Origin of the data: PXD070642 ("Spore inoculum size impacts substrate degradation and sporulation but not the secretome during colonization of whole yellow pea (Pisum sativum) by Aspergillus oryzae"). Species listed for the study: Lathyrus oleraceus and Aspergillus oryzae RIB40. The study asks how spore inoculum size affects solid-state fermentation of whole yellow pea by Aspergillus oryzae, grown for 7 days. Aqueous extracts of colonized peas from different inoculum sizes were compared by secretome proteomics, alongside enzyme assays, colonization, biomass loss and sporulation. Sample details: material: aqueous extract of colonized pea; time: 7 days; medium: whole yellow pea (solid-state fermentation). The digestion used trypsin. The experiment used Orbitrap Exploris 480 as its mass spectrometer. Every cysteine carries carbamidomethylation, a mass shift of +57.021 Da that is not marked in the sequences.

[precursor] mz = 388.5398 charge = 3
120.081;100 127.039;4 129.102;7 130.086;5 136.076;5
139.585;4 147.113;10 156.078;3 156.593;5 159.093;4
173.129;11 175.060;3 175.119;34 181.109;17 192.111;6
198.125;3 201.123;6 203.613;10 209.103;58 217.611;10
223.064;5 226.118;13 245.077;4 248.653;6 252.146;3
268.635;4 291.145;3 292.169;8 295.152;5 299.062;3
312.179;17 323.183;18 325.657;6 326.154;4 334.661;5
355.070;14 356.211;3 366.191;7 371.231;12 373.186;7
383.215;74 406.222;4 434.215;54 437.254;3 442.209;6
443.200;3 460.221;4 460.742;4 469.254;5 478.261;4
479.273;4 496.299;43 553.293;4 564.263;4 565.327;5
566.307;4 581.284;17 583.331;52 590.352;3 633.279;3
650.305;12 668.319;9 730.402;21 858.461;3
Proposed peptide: HAPQFSIAHR
Estimated confidence: 0.99
Modified residues: none; Formula: C52H78N18O13; Error: -1.7 ppm; Bonds covered: 8 of 9; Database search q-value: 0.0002; Protein: glycerophosphodiester phosphodiesterase (AO090001000113, Q2UP49); Taxon: Aspergillus oryzae; Observed mass: 1162.598 Da
Fragment ions:
120.081;100(imm(F)) 127.039;4(n/a) 129.102;7(n/a) 130.086;5(n/a) 136.076;5(n/a)
139.585;4(n/a) 147.113;10(n/a) 156.078;3(n/a) 156.593;5(y2(2+)) 159.093;4(n/a)
173.129;11(SI-CO internal) 175.060;3(n/a) 175.119;34(y1) 181.109;17(a2) 192.111;6(y3(2+))
198.125;3(PQ-CO internal) 201.123;6(SI internal) 203.613;10(n/a) 209.103;58(b2) 217.611;10(b4(2+))
223.064;5(n/a) 226.118;13(PQ internal) 245.077;4(n/a) 248.653;6(y4(2+)) 252.146;3(n/a)
268.635;4(n/a) 291.145;3(b5(2+)) 292.169;8(y5(2+)) 295.152;5(y2-NH3) 299.062;3(n/a)
312.179;17(y2) 323.183;18(n/a) 325.657;6(b6-H2O(2+)) 326.154;4(n/a) 334.661;5(b6(2+))
355.070;14(n/a) 356.211;3(n/a) 366.191;7(y3-NH3) 371.231;12(n/a) 373.186;7(PQF internal)
383.215;74(y3) 406.222;4(a4) 434.215;54(b4) 437.254;3(n/a) 442.209;6(n/a)
443.200;3(n/a) 460.221;4(PQFS internal) 460.742;4(n/a) 469.254;5(y8-H2O(2+)) 478.261;4(y8(2+))
479.273;4(y4-NH3) 496.299;43(y4) 553.293;4(a5) 564.263;4(b5-NH3) 565.327;5(y5-H2O)
566.307;4(y5-NH3) 581.284;17(b5) 583.331;52(y5) 590.352;3(n/a) 633.279;3(n/a)
650.305;12(b6-H2O) 668.319;9(b6) 730.402;21(y6) 858.461;3(y7)